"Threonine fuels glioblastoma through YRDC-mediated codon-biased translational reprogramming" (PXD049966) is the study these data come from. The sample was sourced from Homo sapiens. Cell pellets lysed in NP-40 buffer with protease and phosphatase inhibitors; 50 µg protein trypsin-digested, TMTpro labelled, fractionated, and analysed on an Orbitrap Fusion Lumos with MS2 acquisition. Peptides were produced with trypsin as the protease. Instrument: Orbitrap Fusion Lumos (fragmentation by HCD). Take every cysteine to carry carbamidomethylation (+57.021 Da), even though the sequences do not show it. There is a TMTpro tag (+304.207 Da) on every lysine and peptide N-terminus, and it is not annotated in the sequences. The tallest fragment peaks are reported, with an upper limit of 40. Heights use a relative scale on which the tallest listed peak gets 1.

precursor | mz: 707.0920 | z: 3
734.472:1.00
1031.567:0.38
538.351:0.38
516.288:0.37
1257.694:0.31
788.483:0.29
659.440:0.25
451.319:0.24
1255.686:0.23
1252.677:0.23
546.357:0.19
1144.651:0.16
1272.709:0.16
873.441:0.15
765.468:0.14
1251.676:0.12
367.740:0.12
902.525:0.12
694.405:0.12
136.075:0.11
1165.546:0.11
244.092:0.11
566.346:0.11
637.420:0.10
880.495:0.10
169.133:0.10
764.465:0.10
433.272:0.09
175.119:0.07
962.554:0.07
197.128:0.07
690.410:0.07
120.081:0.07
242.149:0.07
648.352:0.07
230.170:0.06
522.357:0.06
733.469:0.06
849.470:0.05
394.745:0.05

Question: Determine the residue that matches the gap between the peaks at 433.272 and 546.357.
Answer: Gap 113.085: leucine or isoleucine (L/I), residue mass 113.084.

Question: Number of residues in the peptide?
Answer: Number of residues: 13.

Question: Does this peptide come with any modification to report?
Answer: Nope.

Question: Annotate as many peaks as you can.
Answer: y1 +K 451.319, y2 +S 538.351, y3 +V 637.420, y4 +P 734.472, y4(2+) 367.740, b1 +Q 433.272, b2 +I 546.357, b3 +L 659.440, b4 +E 788.483, b5 +N 902.525, b6 +E 1031.567, b7 +L 1144.651, b8 +Q 1272.709, b8-NH3 1255.686, int. PV-CO 169.133, int. PV 197.128, int. LQ 242.149, int. EN 244.092

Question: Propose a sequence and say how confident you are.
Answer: QILENELQIPVSK
How sure: 99%

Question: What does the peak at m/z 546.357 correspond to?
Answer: That peak, m/z 546.357, is b2: the first 2 residues (QI), charge 1+.

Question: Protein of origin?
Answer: FAS-associated factor 1 (FAF1, Q9UNN5), residues 127 to 139.

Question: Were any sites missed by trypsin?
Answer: No.

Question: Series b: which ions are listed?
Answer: b1, b2, b3, b4, b5, b6, b7 and b8.